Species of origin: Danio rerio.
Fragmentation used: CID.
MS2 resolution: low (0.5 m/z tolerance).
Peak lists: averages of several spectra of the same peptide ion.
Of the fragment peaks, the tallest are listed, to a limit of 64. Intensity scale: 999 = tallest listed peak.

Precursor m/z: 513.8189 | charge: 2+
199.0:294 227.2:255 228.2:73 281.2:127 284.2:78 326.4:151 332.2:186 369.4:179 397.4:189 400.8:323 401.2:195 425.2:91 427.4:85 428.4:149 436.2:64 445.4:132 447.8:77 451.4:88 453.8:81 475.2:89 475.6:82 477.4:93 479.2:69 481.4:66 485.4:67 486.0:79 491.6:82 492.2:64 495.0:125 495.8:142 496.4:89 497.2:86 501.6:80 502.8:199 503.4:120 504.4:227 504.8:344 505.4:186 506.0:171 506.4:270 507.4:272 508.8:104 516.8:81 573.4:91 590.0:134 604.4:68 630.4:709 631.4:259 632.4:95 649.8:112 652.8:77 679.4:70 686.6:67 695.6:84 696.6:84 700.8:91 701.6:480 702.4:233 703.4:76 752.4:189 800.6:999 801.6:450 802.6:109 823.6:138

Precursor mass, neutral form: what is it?
A neutral mass of 1025.623 Da follows from (m/z − 1.00728) × 2.

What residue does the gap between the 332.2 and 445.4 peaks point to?
Gap: 113.2 | Match: leucine or isoleucine (L/I) | Residue mass: 113.1

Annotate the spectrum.
b2 = 227.2, b3 = 326.4, y4 = 332.2, a4 = 369.4, b4 = 397.4, y9(2+) = 400.8, b5-H2O = 436.2, y5 = 445.4, parent-H2O(2+) = 504.8, y6 = 573.4, y7 = 630.4, y7+i = 631.4, b7 = 695.6, y8 = 701.6, y8+i = 702.4, b8 = 752.4, y9 = 800.6, y9+i = 801.6, b9 = 823.6

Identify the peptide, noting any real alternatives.
1) LLVAGQIGAGK	99%

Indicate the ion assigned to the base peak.
m/z 800.6, ion y9, the last 9 residues (VAGQIGAGK), charge 1+.